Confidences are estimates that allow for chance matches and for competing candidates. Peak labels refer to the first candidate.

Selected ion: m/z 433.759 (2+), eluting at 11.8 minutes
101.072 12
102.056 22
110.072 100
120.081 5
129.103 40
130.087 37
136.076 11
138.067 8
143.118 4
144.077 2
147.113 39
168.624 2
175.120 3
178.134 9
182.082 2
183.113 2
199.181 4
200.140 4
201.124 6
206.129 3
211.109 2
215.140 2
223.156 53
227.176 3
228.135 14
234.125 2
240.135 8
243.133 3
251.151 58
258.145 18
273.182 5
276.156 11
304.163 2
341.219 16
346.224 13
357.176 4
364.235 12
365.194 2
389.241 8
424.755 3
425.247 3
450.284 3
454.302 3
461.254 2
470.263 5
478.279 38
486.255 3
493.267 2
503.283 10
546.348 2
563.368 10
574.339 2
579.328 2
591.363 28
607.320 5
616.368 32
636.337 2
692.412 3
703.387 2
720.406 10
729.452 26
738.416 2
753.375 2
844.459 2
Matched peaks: y1 (147.11) | y2 (276.16) | y3 (389.24) | y4 (503.28) | y5 (616.37) | y6 (729.45) | b2 (251.15) | b3 (364.24) | b4 (478.28) | b5 (591.36) | b6 (720.41) | y1-18 (129.10) | y1-17 (130.09) | y2-18 (258.15) | y4-17 (486.26) | b3-18 (346.22) | b4-17 (461.25) | b5-17 (574.34) | a2 (223.16) | a4 (450.28) | a5 (563.37) | a6 (692.41) | prec-18^2 (424.76) | prec-17^2 (425.25) | internal LI-28 (199.18) | internal IN-28 (200.14) | internal LE-28 (215.14) | internal LI (227.18) | internal IN (228.14) | internal LE (243.13) | internal LIN (341.22) | internal NLE (357.18) | internal LINL (454.30) | internal INLE (470.26) | immonium E (102.06) | immonium H (110.07)
Suggested sequence: HLINLEK 0.99
Molecular formula: C39H67N11O11
Share of listed intensity explained: 85%
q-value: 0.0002
From protein: LCCL/lectin adhesive-like protein 1 (PF3D7_1407000, Q8IM24)
Location: 657-663
Neutral mass: 865.503 Da
Order not shown by the fragments: none

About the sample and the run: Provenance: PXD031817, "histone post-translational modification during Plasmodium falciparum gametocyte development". This one is from Plasmodium falciparum 3D7. Recorded for this sample: strain: 3D7; material: gametocytes; extract: acid-extracted histones, in-gel digest. The proteins had been digested by trypsin. The data come from Q Exactive Plus.